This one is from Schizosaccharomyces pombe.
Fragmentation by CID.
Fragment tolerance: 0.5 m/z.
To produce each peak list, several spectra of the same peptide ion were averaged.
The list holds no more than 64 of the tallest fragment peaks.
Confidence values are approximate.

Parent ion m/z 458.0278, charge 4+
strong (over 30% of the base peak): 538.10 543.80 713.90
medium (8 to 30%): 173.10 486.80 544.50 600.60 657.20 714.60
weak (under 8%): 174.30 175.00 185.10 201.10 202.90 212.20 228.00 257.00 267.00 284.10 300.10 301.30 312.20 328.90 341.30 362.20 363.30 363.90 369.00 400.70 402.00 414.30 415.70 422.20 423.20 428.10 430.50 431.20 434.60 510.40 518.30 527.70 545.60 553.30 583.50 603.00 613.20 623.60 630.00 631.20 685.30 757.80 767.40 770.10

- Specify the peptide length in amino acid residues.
  Number of residues: 16.

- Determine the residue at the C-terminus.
  Lysine [K].

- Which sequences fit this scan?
  SIDSDLLLIHVLHLLK
Estimated probability: 0.99
Not ruled out: n/a

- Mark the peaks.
  173.10 → a2
201.10 → b2
430.50 → y7²⁺
486.80 → y8²⁺
543.80 → y9²⁺ or y14³⁺
623.60 → y5
631.20 → b6
713.90 → y12²⁺

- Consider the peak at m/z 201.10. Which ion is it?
  m/z 201.10 is labelled b2, which refers to the first 2 residues (SI), charge 1+.

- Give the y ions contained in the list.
  y5, y7, y8 and y12.

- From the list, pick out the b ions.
  b2 and b6.

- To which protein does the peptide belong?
  Uncharacterized helicase C15C4.05 (SPBC15C4.05, O60114), residues 764 to 779.